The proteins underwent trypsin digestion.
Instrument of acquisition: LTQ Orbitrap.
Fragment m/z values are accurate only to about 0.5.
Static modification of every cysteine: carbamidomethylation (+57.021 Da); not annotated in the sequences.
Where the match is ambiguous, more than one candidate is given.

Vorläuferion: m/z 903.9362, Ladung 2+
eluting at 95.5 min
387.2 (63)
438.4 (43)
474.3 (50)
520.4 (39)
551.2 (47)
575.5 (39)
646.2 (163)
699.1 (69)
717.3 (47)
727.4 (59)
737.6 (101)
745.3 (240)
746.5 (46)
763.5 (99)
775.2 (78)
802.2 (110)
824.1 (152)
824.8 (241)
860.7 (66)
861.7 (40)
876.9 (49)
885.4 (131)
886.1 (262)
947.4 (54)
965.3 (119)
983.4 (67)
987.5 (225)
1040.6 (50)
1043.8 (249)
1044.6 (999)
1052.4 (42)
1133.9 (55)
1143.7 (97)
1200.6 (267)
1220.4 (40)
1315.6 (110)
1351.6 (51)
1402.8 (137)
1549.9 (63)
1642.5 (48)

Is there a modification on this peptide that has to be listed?
Yes, the following: a heavy SILAC label on K16.

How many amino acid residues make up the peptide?
16 residues.

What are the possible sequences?
EQFSDGVGYSWIDGLK[Label:13C(6)]
Match probability: 99%

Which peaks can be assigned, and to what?
y9 (1044.6); y11 (1200.6); y7 (824.8); b7-18 (745.3); y8 (987.5); b6-18 (646.2); y13 (1402.8); y12 (1315.6); b8-18 (802.2); y6 (737.6); b7 (763.5); y10 (1143.7); b9 (983.4); b3-18 (387.2); y14 (1549.9); b12-18 (1351.6); b4-18 (474.3); y5 (551.2); y4 (438.4); b10-18 (1052.4)

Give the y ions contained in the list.
y4, y5, y6, y7, y8, y9, y10, y11, y12, y13 and y14.